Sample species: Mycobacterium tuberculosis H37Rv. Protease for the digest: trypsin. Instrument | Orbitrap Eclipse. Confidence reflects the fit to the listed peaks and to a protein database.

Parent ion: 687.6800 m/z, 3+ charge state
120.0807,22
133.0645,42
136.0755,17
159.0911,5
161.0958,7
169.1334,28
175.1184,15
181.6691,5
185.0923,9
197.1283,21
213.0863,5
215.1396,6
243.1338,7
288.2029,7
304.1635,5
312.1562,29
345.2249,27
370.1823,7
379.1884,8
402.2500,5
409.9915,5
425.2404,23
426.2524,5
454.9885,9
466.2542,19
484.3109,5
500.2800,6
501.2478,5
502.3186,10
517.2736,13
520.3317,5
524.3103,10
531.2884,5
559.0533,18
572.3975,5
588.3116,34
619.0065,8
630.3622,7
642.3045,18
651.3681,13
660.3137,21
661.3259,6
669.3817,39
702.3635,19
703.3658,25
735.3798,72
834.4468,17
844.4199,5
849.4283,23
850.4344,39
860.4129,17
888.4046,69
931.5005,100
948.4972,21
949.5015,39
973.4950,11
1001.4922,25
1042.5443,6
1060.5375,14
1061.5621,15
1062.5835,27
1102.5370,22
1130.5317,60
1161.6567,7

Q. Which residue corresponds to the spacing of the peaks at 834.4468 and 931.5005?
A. Delta = 97.0537; match: proline (P) (residue mass 97.0528).

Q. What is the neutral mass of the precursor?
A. 2060.018 Da, obtained as 3 × (m/z − 1.00728).

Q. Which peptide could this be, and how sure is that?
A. RGPDFSPMLEPVFGADGLR [firm, 99%]

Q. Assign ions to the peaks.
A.
Imm-F: 120.0807
int(PV-CO): 169.1334
y1: 175.1184
int(SP): 185.0923
int(PV): 197.1283
int(PD): 213.0863
int(LE-CO): 215.1396
int(LE): 243.1338
y2: 288.2029
int(VFG): 304.1635
y3: 345.2249
b7-H2O++: 370.1823
b7++: 379.1884
y9++: 466.2542
b9++: 501.2478
y5: 531.2884
y6: 588.3116
b6-H2O: 642.3045
b6: 660.3137
y7: 735.3798
y8: 834.4468
a8: 860.4129
b8: 888.4046
y9: 931.5005
a9: 973.4950
b9: 1001.4922
y10: 1060.5375
a10: 1102.5370
b10: 1130.5317

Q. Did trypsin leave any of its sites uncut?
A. Yes, 1; the enzyme did not cut after R1.